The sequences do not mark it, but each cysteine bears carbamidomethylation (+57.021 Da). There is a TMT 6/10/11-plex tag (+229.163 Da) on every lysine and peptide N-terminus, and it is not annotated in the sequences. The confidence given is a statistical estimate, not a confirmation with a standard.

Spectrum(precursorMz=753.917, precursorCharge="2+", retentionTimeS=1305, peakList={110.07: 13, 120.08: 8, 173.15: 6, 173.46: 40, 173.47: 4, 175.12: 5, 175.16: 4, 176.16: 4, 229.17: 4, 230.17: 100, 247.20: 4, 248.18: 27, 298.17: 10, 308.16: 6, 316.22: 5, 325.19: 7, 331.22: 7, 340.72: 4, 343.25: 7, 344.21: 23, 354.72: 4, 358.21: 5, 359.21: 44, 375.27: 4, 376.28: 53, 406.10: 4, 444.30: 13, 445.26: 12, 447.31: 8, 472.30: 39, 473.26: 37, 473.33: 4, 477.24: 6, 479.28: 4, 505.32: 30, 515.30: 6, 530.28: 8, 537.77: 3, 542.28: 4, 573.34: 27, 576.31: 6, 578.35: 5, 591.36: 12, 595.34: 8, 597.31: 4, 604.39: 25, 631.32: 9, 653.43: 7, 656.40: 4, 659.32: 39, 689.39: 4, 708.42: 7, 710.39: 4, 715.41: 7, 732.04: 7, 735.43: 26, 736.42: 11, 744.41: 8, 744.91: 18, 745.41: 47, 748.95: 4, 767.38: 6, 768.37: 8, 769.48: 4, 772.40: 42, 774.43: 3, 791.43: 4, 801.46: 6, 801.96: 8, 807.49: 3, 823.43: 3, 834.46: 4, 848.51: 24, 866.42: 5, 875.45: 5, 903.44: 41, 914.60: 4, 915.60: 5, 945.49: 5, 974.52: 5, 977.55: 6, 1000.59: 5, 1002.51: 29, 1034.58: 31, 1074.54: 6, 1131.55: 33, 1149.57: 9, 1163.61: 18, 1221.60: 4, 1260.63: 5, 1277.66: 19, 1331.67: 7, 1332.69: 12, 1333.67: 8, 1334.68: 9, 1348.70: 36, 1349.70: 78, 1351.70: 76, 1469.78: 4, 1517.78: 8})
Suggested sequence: NEGELMVEK (confidence 0.99)
Calculated mass: 1505.8165 Da
Share of listed intensity explained: 49%
Taxon: Homo sapiens
Order not shown by the fragments: none
Ions assigned:
- 230.17: intact tag
- 316.22: a1
- 344.21: b1
- 359.21: y4-H2O^2
- 376.28: y1
- 445.26: a2
- 473.26: b2
- 505.32: y2
- 530.28: b3
- 604.39: y3
- 631.32: a4
- 659.32: b4
- 735.43: y4
- 744.41: a5
- 744.91: prec-H2O^2
- 745.41: prec-NH3^2
- 772.40: b5
- 848.51: y5
- 875.45: a6
- 903.44: b6
- 974.52: a7
- 977.55: y6
- 1002.51: b7
- 1034.58: y7
- 1131.55: b8
- 1163.61: y8

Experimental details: The origin of the sample is Homo sapiens. Digest: trypsin. For these measurements the instrument was Orbitrap Fusion and fragmentation was done by HCD.